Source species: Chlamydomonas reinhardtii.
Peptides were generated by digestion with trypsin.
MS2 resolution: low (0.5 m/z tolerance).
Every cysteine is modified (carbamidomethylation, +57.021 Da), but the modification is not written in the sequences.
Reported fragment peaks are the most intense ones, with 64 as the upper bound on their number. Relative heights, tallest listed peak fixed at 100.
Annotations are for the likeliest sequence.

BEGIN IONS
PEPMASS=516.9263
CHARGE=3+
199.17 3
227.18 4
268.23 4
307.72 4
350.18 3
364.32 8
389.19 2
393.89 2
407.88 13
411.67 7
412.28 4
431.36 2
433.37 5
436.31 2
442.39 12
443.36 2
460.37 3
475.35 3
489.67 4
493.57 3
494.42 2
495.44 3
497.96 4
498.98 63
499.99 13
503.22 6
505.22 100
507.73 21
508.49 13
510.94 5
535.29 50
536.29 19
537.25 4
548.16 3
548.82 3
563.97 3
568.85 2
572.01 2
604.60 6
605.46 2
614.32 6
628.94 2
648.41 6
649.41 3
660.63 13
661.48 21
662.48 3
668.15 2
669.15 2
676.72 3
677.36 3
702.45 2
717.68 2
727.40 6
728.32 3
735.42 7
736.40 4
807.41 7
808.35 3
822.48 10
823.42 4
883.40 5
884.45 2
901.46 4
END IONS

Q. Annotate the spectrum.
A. 535.29 y5, 648.41 y6 +L, 735.42 y7 +S, 822.48 y8 +S, 389.19 b3 +CDL, 614.32 b6 +AGP, 727.40 b7 +L, 364.32 b7(2+), 407.88 b8(2+) +S, 901.46 b9 +S, 350.18 y3-NH3, 883.40 b9-H2O, 442.39 b9-H2O(2+), 498.98 b10-H2O(2+), 507.73 b10(2+) or y10-H2O(2+), 536.29 y5 M+1, 649.41 y6 M+1, 728.32 b7 M+1, 736.40 y7 M+1, 823.42 y8 M+1, 884.45 b9-H2O M+1

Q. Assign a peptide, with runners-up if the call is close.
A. CDLAGPLSSLPAGYK, high

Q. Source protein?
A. Uncharacterized protein (CHLRE_09g406600v5, A8J7S1), residues 333 to 347.

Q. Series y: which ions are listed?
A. y5, y6, y7 and y8.

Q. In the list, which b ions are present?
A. b3, b6, b7, b8 and b9.

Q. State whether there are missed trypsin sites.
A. No missed sites.